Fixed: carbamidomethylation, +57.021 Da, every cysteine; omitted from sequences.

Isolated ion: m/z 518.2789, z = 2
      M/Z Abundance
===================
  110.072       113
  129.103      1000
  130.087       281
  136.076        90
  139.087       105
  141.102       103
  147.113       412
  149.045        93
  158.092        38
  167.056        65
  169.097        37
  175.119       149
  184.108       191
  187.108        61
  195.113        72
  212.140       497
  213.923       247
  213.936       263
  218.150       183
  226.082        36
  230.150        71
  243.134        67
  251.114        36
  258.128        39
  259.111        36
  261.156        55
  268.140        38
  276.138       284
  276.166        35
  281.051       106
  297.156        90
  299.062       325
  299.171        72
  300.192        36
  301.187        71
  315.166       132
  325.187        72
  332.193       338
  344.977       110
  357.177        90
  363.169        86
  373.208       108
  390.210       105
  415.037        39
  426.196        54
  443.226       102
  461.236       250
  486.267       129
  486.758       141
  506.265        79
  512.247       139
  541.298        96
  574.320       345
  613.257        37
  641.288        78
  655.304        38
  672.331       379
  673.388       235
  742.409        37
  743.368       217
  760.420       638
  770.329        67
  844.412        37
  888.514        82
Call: M[Oxidation]KSVIENAK
Posterior probability: 0.99
Also possible: none found
Modifications: oxidation on M1; Chemical formula: C43H78N12O15S; Monoisotopic mass: 1034.5430 Da; Error: +0.2 ppm; Protein match: MICOS complex subunit MIC60 (IMMT, Q16891); Residues: 305-313; Observed mass: 1034.543 Da
Matched peaks: {"y1-H2O": 129.103, "y1-NH3": 130.087, "y1": 147.113, "b2-CH4SO": 212.140, "y2": 218.150, "b2-H2O": 258.128, "b2-NH3": 259.111, "b2": 276.138, "b3-CH4SO": 299.171, "internal-SVI": 300.192, "y3-NH3": 315.166, "y3": 332.193, "internal-IEN": 357.177, "b3": 363.169, "y4-H2O": 443.226, "y4": 461.236, "y5": 574.320, "y6": 673.388, "y7-H2O": 742.409, "y7": 760.420, "y8": 888.514}

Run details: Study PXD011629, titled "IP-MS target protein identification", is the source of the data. Sample details: material: SDS-PAGE gel band of immunoprecipitate; treatment: immunoprecipitation with monoclonal antibody; extract: antibody pull-down, in-gel digest. Proteins were cut into peptides with trypsin. Fragmentation by HCD.